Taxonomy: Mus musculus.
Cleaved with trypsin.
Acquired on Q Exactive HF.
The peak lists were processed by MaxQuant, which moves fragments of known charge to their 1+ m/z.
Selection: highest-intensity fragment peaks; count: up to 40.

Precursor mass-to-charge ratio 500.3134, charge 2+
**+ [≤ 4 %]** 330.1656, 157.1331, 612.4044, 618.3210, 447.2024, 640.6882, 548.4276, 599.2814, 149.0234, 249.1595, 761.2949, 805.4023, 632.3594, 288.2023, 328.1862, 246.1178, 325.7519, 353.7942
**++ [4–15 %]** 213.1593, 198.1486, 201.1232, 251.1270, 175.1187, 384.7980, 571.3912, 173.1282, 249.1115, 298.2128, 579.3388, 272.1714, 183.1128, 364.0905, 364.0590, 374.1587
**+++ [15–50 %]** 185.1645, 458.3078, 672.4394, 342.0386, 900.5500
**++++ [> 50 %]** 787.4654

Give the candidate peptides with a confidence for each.
VLDTLGLLR 0.99

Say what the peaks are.
175.1187: y1
185.1645: a2
213.1593: b2
288.2023: y2
328.1862: b3
330.1656: internal-LDT
458.3078: y4
571.3912: y5
672.4394: y6
787.4654: y7
900.5500: y8

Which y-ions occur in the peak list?
y1, y2, y4, y5, y6, y7 and y8.

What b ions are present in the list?
b2 and b3.